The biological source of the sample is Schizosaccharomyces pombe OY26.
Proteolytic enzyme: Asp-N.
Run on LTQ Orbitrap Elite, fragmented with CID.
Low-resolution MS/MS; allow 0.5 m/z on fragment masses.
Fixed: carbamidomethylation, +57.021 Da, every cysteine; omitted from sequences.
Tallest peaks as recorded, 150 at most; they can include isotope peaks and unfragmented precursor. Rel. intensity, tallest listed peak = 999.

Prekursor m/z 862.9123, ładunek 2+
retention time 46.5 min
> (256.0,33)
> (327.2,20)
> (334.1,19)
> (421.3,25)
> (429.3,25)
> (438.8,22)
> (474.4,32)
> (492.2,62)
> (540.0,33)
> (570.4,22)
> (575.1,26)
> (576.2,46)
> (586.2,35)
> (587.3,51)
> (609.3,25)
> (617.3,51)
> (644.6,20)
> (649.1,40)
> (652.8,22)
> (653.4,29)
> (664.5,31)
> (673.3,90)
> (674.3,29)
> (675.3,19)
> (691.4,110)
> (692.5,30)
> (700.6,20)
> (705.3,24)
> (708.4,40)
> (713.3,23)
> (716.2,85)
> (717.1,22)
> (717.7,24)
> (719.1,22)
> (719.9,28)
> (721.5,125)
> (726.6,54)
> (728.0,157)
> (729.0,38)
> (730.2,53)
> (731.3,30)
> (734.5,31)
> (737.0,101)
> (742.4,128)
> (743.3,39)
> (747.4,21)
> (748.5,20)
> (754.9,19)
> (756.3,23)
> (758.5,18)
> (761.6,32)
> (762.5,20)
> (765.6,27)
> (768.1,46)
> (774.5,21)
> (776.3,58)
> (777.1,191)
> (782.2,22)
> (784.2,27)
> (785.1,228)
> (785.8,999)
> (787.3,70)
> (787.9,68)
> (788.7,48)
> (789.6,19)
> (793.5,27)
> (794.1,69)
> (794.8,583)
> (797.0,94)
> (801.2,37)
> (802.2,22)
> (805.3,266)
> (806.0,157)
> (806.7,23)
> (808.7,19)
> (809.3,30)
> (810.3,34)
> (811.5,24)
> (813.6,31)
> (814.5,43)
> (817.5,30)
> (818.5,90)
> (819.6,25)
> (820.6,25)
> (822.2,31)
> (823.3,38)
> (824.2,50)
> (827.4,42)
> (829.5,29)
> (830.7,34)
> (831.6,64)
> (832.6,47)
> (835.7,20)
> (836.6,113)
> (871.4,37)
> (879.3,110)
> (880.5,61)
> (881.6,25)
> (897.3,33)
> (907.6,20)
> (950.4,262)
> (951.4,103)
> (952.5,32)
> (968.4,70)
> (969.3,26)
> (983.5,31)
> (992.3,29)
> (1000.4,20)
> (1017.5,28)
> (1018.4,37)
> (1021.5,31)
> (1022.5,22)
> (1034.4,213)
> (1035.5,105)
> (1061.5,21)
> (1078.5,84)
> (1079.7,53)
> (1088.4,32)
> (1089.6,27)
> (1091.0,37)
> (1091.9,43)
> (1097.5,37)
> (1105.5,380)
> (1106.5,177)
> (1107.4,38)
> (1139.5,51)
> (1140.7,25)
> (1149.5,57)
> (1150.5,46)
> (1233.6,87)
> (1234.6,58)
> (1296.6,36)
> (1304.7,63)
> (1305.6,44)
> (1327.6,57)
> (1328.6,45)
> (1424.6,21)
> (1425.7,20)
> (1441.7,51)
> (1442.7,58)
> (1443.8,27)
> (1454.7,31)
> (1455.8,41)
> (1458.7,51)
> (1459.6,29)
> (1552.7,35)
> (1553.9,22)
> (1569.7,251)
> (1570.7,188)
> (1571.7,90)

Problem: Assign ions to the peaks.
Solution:
ion	m/z
b14++	785.8
y9	1105.5
y14++	805.3
b14	1569.7
y8	1034.4
b14 M+1	1570.7
y9 M+1	1106.5
y6	742.4
b13++	721.5
b7	691.4
y8 M+1	1035.5
b7-H2O	673.3
y10	1233.6
y11	1304.7
b5	492.2
y10 M+1	1234.6
b12	1327.6
b13	1441.7
b10	1139.5
b12 M+1	1328.6
y11 M+1	1305.6
y6 M+1	743.3
y7	871.4
y5	586.2
b14-NH3	1552.7
b3-H2O	256.0
y9-NH3	1088.4
b9	983.5
b7 M+1	692.5
y9-NH3 M+1	1089.6
b13-NH3	1424.6
b13-NH3 M+1	1425.7

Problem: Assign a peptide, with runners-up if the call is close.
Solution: DSAFAKAYERGMNKH
Confidence in the match: 99%

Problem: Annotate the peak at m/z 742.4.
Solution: The signal at m/z 742.4 corresponds to y6, namely the last 6 residues (RGMNKH), charge 1+.

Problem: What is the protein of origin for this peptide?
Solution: Probable citrate synthase, mitochondrial (cit1, Q10306), residues 197 to 211.

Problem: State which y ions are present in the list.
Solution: y5, y6, y7, y8, y9, y10, y11 and y14.